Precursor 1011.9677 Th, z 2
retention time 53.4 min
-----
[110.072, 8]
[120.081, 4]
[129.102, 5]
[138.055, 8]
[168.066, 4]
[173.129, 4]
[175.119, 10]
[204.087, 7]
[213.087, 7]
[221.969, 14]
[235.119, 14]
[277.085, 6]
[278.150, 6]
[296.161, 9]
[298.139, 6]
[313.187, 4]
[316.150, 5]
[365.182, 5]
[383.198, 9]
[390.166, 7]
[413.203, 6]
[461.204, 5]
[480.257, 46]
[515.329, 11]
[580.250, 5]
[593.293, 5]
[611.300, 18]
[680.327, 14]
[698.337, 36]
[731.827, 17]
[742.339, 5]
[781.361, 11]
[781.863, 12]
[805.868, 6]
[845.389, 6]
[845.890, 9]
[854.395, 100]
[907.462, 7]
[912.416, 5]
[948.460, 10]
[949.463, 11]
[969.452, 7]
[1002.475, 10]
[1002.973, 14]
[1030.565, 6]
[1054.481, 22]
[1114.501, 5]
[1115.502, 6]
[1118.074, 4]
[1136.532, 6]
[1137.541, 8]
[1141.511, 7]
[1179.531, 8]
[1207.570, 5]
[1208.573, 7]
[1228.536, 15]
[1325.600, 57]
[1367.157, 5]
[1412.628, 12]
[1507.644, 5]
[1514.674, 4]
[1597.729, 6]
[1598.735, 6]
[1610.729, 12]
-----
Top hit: LSDPPTSPSSPSQMMPHVQ
Confidence: 99%
Mods: none; Formula: C85H135N23O30S2; Precursor error: +1.1 ppm
Fragment matches: y4 480.26 | y6 742.34 | y9 1054.48 | y10 1141.51 | y11 1228.54 | y12 1325.60 | y15 1610.73 | y15++ 805.87 | y16++ 854.40 | b3 316.15 | b4 413.20 | b6 611.30 | b7 698.34 | b10 969.45 | b14 1412.63 | y16-H2O++ 845.39 | b3-H2O 298.14 | b6-H2O 593.29 | b7-H2O 680.33 | a2 173.13 | internal-DP 213.09 | internal-PH 235.12 | internal-PPT-H2O 278.15 | internal-PPT 296.16 | imm H 110.07 | y16-H2O++ iso1 845.89

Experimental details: Taxon: Homo sapiens. Experimental condition: material: kidney tissue; method: LC-MS/MS, Q Exactive HF. The method of fragmentation was HCD.